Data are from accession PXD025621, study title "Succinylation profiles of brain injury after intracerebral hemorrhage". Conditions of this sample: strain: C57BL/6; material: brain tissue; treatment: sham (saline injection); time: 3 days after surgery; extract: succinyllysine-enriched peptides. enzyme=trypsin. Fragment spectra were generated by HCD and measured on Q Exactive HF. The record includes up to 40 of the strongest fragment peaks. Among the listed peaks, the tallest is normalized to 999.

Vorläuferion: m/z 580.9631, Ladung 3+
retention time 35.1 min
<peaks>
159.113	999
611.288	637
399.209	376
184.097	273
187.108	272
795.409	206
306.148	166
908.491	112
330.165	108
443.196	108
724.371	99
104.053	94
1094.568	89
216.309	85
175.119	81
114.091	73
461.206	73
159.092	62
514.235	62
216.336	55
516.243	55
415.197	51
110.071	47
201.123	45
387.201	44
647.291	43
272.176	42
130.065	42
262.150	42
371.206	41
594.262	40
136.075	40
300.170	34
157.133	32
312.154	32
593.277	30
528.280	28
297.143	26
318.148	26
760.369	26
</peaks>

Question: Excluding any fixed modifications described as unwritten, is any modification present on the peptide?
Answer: Yes, list succinylation on K5.

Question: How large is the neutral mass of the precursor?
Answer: It comes to 1739.867 Da, via (m/z − 1.00728) × 3.

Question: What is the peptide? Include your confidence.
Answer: SVMTK[Succinyl]WLAIPDHSR
Certainty: 0.99

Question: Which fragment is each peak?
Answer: M immonium 104.053, H immonium 110.071, W immonium 159.092, a2 159.113, y1 175.119, b2 187.108, y2 262.150, WL-CO internal 272.176, y5-H2O++ 297.143, WL internal 300.170, y5++ 306.148, TK[Succinyl]-H2O internal 312.154, b3 318.148, TK[Succinyl] internal 330.165, WLA internal 371.206, K[Succinyl]W-CO internal 387.201, y3 399.209, K[Succinyl]W internal 415.197, MTK[Succinyl]-H2O internal 443.196, MTK[Succinyl] internal 461.206, y4 514.235, TK[Succinyl]W internal 516.243, K[Succinyl]WL internal 528.280, y5-H2O 593.277, y5-NH3 594.262, y5 611.288, y6 724.371, y7 795.409, y8 908.491, y9 1094.568

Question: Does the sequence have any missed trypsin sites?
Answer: No.

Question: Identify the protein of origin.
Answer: Enoyl-CoA delta isomerase 1, mitochondrial (Eci1, P42125), residues 225 to 238.

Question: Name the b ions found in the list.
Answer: b2 and b3.

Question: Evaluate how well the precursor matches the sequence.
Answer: The m/z should be 580.9628 in theory, so the error is +0.6 ppm.